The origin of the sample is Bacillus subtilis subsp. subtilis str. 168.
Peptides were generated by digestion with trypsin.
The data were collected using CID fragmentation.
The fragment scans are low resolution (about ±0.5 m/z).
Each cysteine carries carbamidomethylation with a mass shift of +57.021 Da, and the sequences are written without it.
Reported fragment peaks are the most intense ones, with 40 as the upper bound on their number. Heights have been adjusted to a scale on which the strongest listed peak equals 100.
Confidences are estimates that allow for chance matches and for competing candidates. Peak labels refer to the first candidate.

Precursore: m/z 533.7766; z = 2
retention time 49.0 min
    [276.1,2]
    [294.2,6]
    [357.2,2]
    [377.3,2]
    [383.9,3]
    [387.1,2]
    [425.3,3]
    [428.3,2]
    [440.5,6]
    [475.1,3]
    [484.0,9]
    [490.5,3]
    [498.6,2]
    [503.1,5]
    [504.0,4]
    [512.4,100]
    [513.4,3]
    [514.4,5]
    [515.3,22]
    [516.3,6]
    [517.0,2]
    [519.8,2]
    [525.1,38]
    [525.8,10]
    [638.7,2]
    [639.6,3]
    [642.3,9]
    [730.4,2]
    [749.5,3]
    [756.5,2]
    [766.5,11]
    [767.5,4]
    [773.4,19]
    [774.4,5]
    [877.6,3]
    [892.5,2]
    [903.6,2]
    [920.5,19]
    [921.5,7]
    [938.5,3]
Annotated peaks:
m/z 294.2: y2 +FK
m/z 425.3: y3 +M
m/z 766.5: y6 +GRQ
m/z 383.9: y6^2
m/z 440.5: y7^2 +L
m/z 484.0: y8^2 +S
m/z 514.4: b5
m/z 642.3: b6 +Q
m/z 773.4: b7 +M
m/z 920.5: b8 +F
m/z 749.5: y6-17
m/z 892.5: a8
m/z 525.1: precursor-18^2
m/z 767.5: y6 13C
m/z 774.4: b7 13C
m/z 921.5: b8 13C
ID: [Carbamyl]-GSLGRQMFK, probability 90%
Modified residues: carbamylation on the N-terminus | Backbone bonds with an ion: 7 of 8 | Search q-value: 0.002 | Protein: Large ribosomal subunit protein uL13 (rplM, P70974) | Organism: Bacillus subtilis | Neutral mass: 1065.539 Da